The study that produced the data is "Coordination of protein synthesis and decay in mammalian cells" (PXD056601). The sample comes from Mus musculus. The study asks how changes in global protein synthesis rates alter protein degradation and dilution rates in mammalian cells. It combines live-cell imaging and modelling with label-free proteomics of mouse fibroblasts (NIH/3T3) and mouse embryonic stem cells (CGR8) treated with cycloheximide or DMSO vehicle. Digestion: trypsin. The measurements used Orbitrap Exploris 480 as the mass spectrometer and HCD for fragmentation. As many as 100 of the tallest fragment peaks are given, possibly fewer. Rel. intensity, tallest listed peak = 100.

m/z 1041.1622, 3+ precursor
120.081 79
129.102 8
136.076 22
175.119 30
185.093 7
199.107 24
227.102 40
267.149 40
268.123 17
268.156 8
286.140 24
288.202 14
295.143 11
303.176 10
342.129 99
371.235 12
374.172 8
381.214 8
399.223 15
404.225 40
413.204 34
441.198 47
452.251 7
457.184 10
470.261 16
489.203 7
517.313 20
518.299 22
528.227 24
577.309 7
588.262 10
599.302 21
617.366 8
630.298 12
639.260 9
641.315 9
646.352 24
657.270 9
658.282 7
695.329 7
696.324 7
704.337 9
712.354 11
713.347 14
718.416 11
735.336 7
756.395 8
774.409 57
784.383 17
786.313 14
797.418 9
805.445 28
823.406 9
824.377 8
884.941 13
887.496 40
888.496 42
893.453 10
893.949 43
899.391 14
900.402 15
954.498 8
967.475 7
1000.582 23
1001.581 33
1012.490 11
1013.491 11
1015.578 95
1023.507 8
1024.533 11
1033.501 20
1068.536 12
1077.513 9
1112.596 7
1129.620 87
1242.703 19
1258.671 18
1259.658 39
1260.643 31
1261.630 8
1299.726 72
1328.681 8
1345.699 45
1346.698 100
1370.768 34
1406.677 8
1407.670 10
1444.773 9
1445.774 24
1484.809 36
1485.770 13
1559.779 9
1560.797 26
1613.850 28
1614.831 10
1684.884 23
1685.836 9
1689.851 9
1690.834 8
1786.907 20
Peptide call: DSPSAGSPM(+15.99)EQSESTLSQSPTSPTTRPTLK selected as M+1
Certainty: 0.55
Lower-ranked matches: AGETVLQGC(+57.02)PLC(+57.02)PDHAEGDRSPRIGGSQR selected as M+1 (0.15)
Different peptides fit this precursor.
Neutral mass: 3120.465 Da (M+1 peak)
Marked peaks for the leading candidate: {"y1-H2O": 129.102, "y9": 1000.582, "y9 iso1": 1001.581}